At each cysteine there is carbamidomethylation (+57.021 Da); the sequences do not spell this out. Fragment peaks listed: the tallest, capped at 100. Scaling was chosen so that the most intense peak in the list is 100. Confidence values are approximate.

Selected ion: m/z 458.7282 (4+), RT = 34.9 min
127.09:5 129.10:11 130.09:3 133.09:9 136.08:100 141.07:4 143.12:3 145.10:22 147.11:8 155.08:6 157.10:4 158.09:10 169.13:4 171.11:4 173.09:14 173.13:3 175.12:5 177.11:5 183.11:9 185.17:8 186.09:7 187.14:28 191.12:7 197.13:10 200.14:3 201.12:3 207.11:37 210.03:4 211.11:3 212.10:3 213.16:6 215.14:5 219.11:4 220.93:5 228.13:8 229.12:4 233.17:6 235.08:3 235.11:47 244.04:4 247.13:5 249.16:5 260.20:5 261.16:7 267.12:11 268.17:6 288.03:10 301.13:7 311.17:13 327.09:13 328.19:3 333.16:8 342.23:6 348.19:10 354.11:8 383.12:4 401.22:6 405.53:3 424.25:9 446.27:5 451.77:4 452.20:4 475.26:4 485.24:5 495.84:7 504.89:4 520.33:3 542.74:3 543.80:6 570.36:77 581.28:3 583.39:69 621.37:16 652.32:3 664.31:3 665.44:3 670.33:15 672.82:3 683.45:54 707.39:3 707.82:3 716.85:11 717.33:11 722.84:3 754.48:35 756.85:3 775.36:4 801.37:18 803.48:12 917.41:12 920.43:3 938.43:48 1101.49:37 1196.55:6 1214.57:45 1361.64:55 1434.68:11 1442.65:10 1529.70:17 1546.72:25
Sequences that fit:
* ATLNAFLYHMGQHSNK: 99%
Formula: C81H122N24O23S; Theoretical neutral mass: 1830.8835 Da; Error: +0.1 ppm; Cleavages seen: 13 of 15; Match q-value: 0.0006; Order taken from the database: A1-T2, G11-Q12
Peak annotations: 129.10 y1-H2O, 130.09 y1-NH3, 136.08 Y immonium, 145.10 a2, 147.11 y1, 155.08 b2-H2O, 173.09 b2, 261.16 y2, 268.17 b3-H2O, 333.16 internal-NAF, 348.19 y3, 405.53 y10+++, 485.24 y4, 652.32 y6-H2O, 670.33 y6, 672.82 y11-NH3++, 716.85 y12++, 801.37 y7, 920.43 y8-H2O, 938.43 y8, 1101.49 y9, 1214.57 y10, 1361.64 y11, 1529.70 y13-NH3, 1546.72 y13

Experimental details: The digestion used trypsin. Instrument of acquisition: Q Exactive Plus.